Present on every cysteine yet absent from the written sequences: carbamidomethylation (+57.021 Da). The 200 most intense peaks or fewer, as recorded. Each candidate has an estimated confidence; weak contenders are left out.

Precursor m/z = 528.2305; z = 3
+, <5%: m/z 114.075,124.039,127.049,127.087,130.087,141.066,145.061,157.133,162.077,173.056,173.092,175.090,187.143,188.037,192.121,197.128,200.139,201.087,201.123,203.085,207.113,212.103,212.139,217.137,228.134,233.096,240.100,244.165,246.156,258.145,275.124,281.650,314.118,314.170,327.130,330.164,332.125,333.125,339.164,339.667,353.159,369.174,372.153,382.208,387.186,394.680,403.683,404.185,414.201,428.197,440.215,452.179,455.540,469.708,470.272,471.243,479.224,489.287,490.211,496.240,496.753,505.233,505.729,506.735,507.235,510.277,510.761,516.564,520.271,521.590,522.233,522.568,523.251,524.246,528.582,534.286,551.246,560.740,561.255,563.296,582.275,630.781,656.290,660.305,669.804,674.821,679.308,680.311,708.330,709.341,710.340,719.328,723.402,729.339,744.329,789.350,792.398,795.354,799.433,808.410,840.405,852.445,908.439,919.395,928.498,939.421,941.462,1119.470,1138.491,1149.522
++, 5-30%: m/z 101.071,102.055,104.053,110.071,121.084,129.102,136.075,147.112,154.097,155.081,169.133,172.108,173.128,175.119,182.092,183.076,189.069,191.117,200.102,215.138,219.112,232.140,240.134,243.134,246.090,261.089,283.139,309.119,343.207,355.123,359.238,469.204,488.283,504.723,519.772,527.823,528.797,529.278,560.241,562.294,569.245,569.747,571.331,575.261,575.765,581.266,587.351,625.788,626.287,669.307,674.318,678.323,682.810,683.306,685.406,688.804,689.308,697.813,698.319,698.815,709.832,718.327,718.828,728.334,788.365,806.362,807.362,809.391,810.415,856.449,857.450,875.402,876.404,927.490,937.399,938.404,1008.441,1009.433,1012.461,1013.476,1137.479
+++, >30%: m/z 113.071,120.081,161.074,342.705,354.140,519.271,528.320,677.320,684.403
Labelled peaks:
- 102.055: imm E
- 104.053: imm M
- 161.074: a2
- 162.077: a2 isotope
- 175.119: y1
- 189.069: b2
- 240.134: internal GSL-18
- 246.090: b3
- 258.145: internal GSL
- 281.650: y5^2+
- 314.118: internal EAM-18
- 314.170: internal LEA
- 330.164: internal SLE
- 332.125: internal EAM
- 333.125: b4
- 339.164: y6^2+
- 339.667: y6^2+ isotope
- 387.186: internal GSLE
- 394.680: y7-18^2+
- 403.683: y7^2+
- 404.185: y7^2+ isotope
- 428.197: b5-18
- 469.204: y8^2+
- 469.708: y8^2+ isotope
- 504.723: y9^2+
- 522.233: parent-18^3+
- 522.568: parent-18^3+ isotope
- 560.241: y10-18^2+
- 560.740: y10-18^2+ isotope
- 562.294: y5
- 563.296: y5 isotope
- 569.245: y10^2+
- 569.747: y10^2+ isotope
- 625.788: y11^2+
- 626.287: y11^2+ isotope
- 669.307: y12^2+
- 669.804: y12^2+ isotope
- 677.320: y6
- 678.323: y6 isotope
- 688.804: y13-18^2+
- 689.308: y13-18^2+ isotope
- 697.813: y13^2+
- 698.319: y13^2+ isotope
- 698.815: y13^2+ 2nd isotope
- 806.362: y7
- 807.362: y7 isotope
- 919.395: y8-18
- 937.399: y8
- 938.404: y8 isotope
- 1008.441: y9
- 1119.470: y10-18
- 1137.479: y10
- 1138.491: y10 isotope
Candidates, best first:
  GMGSLEAMEN(deam)GSKDR - high, 99%
PTMs: deamidation on N10; Theoretical neutral mass: 1581.6763 Da; Precursor mass error: -4.2 ppm; Bond coverage: 10 of 14; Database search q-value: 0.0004; Order not fixed by the main ion series: G1-M2, G11-D14

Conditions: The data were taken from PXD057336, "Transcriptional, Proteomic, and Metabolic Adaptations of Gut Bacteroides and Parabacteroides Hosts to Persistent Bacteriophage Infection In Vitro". Proteins were digested with trypsin. MS instrument: Orbitrap Exploris 480 | fragmentation: HCD.